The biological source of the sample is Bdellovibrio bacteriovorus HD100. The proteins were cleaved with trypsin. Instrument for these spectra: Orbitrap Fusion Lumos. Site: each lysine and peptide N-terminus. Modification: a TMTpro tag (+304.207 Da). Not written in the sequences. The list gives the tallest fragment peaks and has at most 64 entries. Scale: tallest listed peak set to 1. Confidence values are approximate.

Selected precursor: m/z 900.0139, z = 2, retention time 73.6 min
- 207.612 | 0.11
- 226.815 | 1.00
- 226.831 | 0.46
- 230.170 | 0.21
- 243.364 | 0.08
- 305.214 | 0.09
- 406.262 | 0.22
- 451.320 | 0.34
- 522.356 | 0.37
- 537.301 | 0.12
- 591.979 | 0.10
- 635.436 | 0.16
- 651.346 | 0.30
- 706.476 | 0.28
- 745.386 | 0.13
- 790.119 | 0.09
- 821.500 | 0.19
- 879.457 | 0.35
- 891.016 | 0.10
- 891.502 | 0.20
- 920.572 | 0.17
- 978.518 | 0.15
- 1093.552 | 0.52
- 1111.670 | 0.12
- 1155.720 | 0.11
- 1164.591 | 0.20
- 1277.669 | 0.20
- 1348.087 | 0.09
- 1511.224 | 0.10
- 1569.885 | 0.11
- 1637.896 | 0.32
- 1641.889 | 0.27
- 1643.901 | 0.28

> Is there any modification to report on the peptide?
No, none to report.

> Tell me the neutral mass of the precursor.
That works out to 1798.013 Da: (m/z − 1.00728) × 2.

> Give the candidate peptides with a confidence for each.
TMNIDVDAIAK (firm)

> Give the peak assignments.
{"cleaved tag": 305.214, "b1": 406.262, "y1": 451.320, "y2": 522.356, "b2": 537.301, "y3": 635.436, "b3": 651.346, "y4": 706.476, "y5": 821.500, "b5": 879.457, "prec-H2O++": 891.016, "prec-NH3++": 891.502, "y6": 920.572, "b6": 978.518, "b7": 1093.552, "b8": 1164.591, "b9": 1277.669}

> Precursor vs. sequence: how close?
By calculation the m/z is 900.0151, which means an error of -1.3 ppm.

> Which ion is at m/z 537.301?
Ion: b2. m/z: 537.301. Corresponds to the first 2 residues (TM), charge 1+.